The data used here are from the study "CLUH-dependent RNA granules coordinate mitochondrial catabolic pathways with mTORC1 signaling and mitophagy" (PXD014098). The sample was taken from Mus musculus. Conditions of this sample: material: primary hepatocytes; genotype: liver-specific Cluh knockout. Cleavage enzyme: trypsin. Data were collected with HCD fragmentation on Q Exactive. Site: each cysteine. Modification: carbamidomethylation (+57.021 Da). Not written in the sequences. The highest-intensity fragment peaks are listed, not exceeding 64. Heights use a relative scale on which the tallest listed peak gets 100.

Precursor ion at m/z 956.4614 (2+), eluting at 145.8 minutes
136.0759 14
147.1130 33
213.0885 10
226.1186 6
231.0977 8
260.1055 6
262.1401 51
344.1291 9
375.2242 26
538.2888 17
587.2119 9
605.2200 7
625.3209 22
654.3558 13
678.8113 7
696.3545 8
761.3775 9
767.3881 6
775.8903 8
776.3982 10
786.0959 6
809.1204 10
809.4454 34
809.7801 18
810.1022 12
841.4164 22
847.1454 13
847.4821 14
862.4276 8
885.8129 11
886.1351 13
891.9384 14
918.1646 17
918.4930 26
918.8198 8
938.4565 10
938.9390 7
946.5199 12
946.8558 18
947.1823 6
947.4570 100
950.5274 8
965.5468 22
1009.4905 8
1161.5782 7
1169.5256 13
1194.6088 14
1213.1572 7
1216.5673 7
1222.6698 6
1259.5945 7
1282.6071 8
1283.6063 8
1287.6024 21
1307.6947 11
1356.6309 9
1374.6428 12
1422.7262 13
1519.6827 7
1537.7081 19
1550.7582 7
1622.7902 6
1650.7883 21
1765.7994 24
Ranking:
1. ETMQDLNDRLASYLDK (confidence 99%)
Mods: none | Elemental formula: C80H130N22O30S | Monoisotopic mass: 1910.9044 Da | Backbone bonds with an ion: 14 of 15 | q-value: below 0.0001 | Protein match: Keratin, type I cytoskeletal 18 (Krt18, P05784) | Measured neutral mass: 1910.908 Da
What each peak is:
136.0759 14 immonium Y
147.1130 33 y1
213.0885 10 b2-H2O
226.1186 6 unassigned
231.0977 8 b2
260.1055 6 internal-MQ
262.1401 51 y2
344.1291 9 b3-H2O
375.2242 26 y3
538.2888 17 y4
587.2119 9 b5-H2O
605.2200 7 b5
625.3209 22 y5
654.3558 13 y11++
678.8113 7 b12-H2O++
696.3545 8 y6
761.3775 9 unassigned
767.3881 6 y13-NH3++
775.8903 8 y13++
776.3982 10 y13++ 13C
786.0959 6 unassigned
809.1204 10 unassigned
809.4454 34 y7
809.7801 18 unassigned
810.1022 12 unassigned
841.4164 22 y14++
847.1454 13 unassigned
847.4821 14 unassigned
862.4276 8 unassigned
885.8129 11 unassigned
886.1351 13 unassigned
891.9384 14 y15++
918.1646 17 unassigned
918.4930 26 unassigned
918.8198 8 unassigned
938.4565 10 unassigned
938.9390 7 unassigned
946.5199 12 unassigned
946.8558 18 unassigned
947.1823 6 unassigned
947.4570 100 p-H2O++
950.5274 8 unassigned
965.5468 22 y8
1009.4905 8 unassigned
1161.5782 7 unassigned
1169.5256 13 unassigned
1194.6088 14 y10
1213.1572 7 unassigned
1216.5673 7 b10
1222.6698 6 unassigned
1259.5945 7 unassigned
1282.6071 8 unassigned
1283.6063 8 unassigned
1287.6024 21 b11
1307.6947 11 y11
1356.6309 9 b12-H2O
1374.6428 12 b12
1422.7262 13 y12
1519.6827 7 b13-H2O
1537.7081 19 b13
1550.7582 7 y13
1622.7902 6 a14
1650.7883 21 b14
1765.7994 24 b15